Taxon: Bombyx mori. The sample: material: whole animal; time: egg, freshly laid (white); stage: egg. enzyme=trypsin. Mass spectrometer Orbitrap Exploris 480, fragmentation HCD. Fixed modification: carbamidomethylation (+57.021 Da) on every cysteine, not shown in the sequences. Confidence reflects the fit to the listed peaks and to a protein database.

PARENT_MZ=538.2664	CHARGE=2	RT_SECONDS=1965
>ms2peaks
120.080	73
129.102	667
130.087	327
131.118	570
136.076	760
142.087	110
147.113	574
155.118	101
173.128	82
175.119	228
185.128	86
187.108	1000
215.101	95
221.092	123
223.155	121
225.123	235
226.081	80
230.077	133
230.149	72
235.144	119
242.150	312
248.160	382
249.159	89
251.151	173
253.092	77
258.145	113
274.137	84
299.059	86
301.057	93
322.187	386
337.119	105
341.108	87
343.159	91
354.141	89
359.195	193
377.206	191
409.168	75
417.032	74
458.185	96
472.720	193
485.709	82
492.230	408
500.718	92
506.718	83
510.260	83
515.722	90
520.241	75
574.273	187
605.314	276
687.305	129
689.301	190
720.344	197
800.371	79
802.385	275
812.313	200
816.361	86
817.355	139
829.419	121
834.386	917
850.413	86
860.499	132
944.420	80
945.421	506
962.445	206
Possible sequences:
1) IQNDLDETK [99%]
Elemental formula: C44H74N12O19; Calculated monoisotopic mass: 1074.5193 Da; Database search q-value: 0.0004; Protein match: Synaptobrevin homolog YKT6 (101736850, A0A8R2AP62); Species: Bombyx mori; Neutral mass: 1074.518 Da; Stretches of unproven order: none
Explained peaks:
- 129.102: y1-H2O
- 130.087: y1-NH3
- 147.113: y1
- 225.123: b2-NH3
- 230.149: y2-H2O
- 242.150: b2
- 248.160: y2
- 343.159: int NDL
- 359.195: y3-H2O
- 377.206: y3
- 458.185: int NDLD
- 472.720: y8-H2O(2+)
- 492.230: y4
- 605.314: y5
- 720.344: y6
- 817.355: y7-NH3
- 834.386: y7
- 945.421: y8-NH3
- 962.445: y8